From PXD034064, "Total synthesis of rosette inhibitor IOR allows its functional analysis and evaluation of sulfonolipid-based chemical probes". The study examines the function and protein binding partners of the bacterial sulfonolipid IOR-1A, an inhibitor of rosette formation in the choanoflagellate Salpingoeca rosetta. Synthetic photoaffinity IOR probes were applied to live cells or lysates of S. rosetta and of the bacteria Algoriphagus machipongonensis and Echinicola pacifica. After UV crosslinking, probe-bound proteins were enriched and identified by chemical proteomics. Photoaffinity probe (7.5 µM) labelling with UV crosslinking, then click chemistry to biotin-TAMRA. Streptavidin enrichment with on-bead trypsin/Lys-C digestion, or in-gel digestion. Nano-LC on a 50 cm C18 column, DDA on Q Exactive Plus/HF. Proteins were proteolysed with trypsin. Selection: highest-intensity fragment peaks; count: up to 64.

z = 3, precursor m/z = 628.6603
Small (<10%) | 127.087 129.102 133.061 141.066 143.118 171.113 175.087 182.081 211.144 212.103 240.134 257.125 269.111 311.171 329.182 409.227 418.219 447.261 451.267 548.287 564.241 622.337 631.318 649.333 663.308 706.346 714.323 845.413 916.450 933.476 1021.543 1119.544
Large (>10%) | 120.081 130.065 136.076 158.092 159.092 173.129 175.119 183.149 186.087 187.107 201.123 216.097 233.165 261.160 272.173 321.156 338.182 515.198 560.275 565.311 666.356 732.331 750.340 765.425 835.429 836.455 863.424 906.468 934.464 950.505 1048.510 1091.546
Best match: EYRDVSLANAVTNLYR
Certainty: 0.99
Lower-ranked matches: none found
Modifications: none; Elemental formula: C82H130N24O27; Explained intensity: 74%; Cleavages seen: 12 of 15; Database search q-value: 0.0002; Measured neutral mass: 1882.959 Da; Stretches of unproven order: E1-D4
What each peak is: 136.076 = imm(Y) | 143.118 = internal-AV-28 | 158.092 = y1-17 | 171.113 = internal-AV | 173.129 = internal-SL-28 | 175.119 = y1 | 186.087 = internal-AN | 187.107 = internal-VS | 201.123 = internal-SL | 216.097 = internal-TN | 257.125 = internal-ANA | 311.171 = internal-TNL-18 | 321.156 = y2-17 | 329.182 = internal-TNL | 338.182 = y2 | 451.267 = y3 | 548.287 = y4-17 | 560.275 = b10^2 | 564.241 = b4 | 565.311 = y4 | 649.333 = y5-17 | 663.308 = b5 | 666.356 = y5 | 732.331 = b6-18 | 750.340 = b6 | 765.425 = y6 | 835.429 = a7 | 836.455 = y7 | 845.413 = b7-18 | 863.424 = b7 | 906.468 = a8 | 916.450 = b8-18 | 933.476 = y8-17 | 934.464 = b8 | 950.505 = y8 | 1021.543 = y9 | 1048.510 = b9 | 1091.546 = a10 | 1119.544 = b10